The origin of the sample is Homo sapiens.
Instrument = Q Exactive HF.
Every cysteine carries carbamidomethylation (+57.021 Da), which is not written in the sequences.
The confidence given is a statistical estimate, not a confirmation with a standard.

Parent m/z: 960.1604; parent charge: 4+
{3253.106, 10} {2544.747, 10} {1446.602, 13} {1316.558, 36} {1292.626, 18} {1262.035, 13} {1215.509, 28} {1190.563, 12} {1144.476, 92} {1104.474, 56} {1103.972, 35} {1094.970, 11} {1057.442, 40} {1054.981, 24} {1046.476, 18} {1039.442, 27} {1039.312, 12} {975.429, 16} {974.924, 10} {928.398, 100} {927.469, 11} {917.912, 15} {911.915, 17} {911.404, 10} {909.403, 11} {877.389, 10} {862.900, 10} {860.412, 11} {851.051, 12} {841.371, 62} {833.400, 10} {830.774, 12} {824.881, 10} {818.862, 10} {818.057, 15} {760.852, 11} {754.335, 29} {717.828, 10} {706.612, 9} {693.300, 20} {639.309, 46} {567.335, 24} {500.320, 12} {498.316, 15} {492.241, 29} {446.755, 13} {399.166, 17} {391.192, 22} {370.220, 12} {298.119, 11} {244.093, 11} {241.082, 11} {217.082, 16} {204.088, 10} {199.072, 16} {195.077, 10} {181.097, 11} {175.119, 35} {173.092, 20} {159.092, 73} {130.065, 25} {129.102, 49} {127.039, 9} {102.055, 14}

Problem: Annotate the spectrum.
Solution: 175.119 [y1]; 391.192 [y3]; 492.241 [y4]; 639.309 [y5]; 754.335 [y6]; 841.371 [y7]; 928.398 [y8]; 1057.442 [y9]; 1144.476 [y10]; 1215.509 [y11]; 1316.558 [y12]; 370.220 [b4]; 498.316 [b5]; 877.389 [b8]; 760.852 [b14++]; 917.912 [b17++]; 974.924 [b18++]; 1039.442 [b19++]; 693.300 [b19+++]; 1103.972 [b20++]; 567.335 [b6-H3PO4]; 446.755 [b9-H3PO4++]; 833.400 [b16-H3PO4++]; 909.403 [b17-NH3++]; 1054.981 [b20-H3PO4++]; 1094.970 [b20-H2O++]; 1446.602 [b26-H2O++]; 173.092 [internal TA]; 199.072 [internal SE-H2O]; 217.082 [internal SE]; 244.093 [internal DQ]; 102.055 [immonium E]; 159.092 [immonium W]; 975.429 [b18++ iso1]; 1104.474 [b20++ iso1]

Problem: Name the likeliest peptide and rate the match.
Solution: RAAAKS(ph)PDLSNQNSDQANEEWETASESSDFTSER
Assignment confidence: secure, 98%

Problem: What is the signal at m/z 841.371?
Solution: Identity of m/z 841.371: y7 - the last 7 residues (SDFTSER), charge 1+.

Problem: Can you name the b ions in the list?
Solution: b4, b5, b8, b14, b17, b18, b19 and b20.